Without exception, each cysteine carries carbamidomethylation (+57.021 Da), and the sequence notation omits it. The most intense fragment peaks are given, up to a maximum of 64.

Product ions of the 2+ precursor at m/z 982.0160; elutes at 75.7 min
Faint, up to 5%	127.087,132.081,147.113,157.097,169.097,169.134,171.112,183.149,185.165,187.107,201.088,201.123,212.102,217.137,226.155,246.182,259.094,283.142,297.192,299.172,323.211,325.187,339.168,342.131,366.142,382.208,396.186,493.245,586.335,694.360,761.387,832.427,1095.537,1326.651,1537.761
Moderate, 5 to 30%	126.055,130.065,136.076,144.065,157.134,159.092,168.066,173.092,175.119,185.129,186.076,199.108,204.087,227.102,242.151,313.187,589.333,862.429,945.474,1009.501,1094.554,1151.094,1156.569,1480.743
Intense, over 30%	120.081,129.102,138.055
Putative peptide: AIQIGPGGIFFTGDGTGQVK (0.99)
Modified residues: none | Elemental formula: C89H139N23O27 | Calculated mass: 1962.0211 Da | Intensity explained: 36% | Observed mass: 1962.017 Da | Order taken from the database: A1-I2, P6-I9, G13-D14, G15-Q18
Annotation:
120.08	imm(F)
129.10	y1-H2O
147.11	y1
157.13	a2
185.13	b2
212.10	internal GPG
246.18	y2
299.17	internal QIG
313.19	b3
325.19	internal IGPG
589.33	y6
761.39	y8
862.43	y9
1009.50	y10
1156.57	y11
1480.74	y15
1537.76	y16

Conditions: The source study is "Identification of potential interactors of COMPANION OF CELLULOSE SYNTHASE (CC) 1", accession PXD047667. This one is from Arabidopsis thaliana. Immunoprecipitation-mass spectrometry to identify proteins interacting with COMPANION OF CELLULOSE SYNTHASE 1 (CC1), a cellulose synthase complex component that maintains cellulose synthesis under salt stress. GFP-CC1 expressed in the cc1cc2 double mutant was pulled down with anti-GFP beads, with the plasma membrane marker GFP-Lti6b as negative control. Sample conditions: material: seedlings; time: 10 days growth; medium: liquid half-strength Murashige and Skoog with 1% sucrose; extract: microsomal fraction, anti-GFP immunoprecipitation. Enzyme used for proteolysis: trypsin. Fragmentation by HCD; spectra measured on Q Exactive HF.